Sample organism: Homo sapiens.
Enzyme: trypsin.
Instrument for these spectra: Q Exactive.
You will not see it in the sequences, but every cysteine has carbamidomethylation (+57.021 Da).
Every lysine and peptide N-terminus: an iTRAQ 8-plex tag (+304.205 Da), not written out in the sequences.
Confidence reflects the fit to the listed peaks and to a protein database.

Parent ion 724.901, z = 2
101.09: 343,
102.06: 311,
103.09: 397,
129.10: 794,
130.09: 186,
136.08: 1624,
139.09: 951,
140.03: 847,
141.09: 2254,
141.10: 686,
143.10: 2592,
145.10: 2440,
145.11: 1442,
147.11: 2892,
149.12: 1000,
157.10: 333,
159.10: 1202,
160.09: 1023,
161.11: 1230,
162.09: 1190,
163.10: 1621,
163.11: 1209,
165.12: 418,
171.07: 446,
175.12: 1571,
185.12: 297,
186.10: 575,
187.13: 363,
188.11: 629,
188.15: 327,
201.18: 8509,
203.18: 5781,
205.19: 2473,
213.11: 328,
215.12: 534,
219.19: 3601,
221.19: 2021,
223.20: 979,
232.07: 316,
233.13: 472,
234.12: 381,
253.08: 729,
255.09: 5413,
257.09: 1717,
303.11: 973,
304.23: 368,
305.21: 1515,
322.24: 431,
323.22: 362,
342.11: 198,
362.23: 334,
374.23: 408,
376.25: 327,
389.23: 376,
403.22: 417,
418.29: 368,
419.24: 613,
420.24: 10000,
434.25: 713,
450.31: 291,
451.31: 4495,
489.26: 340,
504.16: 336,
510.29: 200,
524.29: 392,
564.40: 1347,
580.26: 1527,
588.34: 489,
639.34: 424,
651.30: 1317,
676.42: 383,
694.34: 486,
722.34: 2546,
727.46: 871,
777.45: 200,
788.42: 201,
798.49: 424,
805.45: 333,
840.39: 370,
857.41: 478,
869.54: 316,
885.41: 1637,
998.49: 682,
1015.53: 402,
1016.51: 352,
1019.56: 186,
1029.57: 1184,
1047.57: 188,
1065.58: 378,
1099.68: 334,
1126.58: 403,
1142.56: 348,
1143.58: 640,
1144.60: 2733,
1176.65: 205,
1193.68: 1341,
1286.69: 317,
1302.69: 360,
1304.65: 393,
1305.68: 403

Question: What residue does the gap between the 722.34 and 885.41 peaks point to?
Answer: That is a gap of 163.07, so it matches tyrosine (Y) (residue mass 163.06).

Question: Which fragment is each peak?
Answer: y1 +K (451.31); y2 +L (564.40); y3 +Y (727.46); y4 +A (798.49); y5 +A (869.54); y6 +C (1029.57); b1 +N(+0.98) (420.24); b2 +C (580.26); b3 +A (651.30); b4 +A (722.34); b5 +Y (885.41); b6 +L (998.49); a4 (694.34); a5 (857.41); int. CAA (303.11); imm(Y) (136.08); intact tag (305.21)

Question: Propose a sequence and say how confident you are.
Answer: N(+0.98)CAAYLK (confidence 0.99)

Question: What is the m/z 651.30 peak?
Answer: The peak at m/z 651.30 is b3: the first 3 residues (NCA), charge 1+.

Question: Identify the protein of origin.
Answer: Myosin-10 (MYH10, P35580), residues 822 to 828; the same sequence is also encoded elsewhere (other genes: 3).

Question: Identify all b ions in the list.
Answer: b1, b2, b3, b4, b5 and b6.